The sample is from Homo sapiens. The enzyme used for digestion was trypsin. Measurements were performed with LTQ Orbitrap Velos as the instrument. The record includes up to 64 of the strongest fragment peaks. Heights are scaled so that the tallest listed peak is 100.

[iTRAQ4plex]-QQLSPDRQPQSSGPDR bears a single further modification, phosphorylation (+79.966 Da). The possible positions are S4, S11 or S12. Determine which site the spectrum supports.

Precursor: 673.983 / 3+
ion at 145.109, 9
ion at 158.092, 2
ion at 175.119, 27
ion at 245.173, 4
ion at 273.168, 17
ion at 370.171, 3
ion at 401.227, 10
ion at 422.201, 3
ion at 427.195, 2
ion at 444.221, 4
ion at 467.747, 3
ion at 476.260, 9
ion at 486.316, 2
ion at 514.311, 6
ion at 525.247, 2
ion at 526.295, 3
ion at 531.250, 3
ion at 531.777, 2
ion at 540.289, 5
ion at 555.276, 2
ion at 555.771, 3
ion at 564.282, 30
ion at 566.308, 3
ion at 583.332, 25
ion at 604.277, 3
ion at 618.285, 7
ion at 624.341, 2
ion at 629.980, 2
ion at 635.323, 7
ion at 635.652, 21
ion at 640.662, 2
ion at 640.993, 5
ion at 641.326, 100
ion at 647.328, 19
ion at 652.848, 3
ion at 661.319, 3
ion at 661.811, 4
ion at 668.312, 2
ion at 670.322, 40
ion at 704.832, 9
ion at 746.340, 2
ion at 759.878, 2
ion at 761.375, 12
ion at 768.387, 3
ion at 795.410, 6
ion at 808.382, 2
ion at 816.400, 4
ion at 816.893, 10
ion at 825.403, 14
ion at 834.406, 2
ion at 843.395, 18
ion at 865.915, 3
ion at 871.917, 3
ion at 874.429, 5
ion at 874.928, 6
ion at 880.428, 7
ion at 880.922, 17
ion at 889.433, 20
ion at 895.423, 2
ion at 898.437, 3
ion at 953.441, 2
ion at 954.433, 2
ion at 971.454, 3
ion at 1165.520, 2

Site: S4. Peptide: [iTRAQ4plex]-QQLS[Phospho]PDRQPQSSGPDR. The evidence from y10²⁺ at 564.282, y12²⁺ at 670.322 and y8 at 843.395 fits S4 and not S11. y10²⁺ at 564.282, y12²⁺ at 670.322 and y8 at 843.395 will fit S4 but will not fit S12.

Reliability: 99%
Peak assignments: 145.109: tag ion, 158.092: y1-NH3, 175.119: y1, 245.173: a1, 273.168: b1, 370.171: y3-NH3, 401.227: b2, 422.201: y8²⁺, 427.195: y4-NH3, 444.221: y4, 476.260: b7-H3PO4²⁺, 486.316: a3, 514.311: b3, 525.247: b7²⁺, 531.250: y5, 540.289: b8-H3PO4²⁺, 555.276: y10-H2O²⁺, 555.771: y10-NH3²⁺, 564.282: y10²⁺, 583.332: b4-H3PO4, 618.285: y6, 641.326: p-H3PO4³⁺, 652.848: b10-H3PO4²⁺, 661.319: y12-H2O²⁺, 661.811: y12-NH3²⁺, 668.312: p-NH3³⁺, 670.322: y12²⁺, 704.832: y13-H3PO4²⁺, 746.340: y7, 761.375: y14-H3PO4²⁺, 768.387: b13-H3PO4²⁺, 795.410: b6-H3PO4, 843.395: y8, 874.429: b15-H3PO4²⁺, 874.928: b15-H3PO4²⁺ 13C, 953.441: y9-H2O, 954.433: y9-NH3, 971.454: y9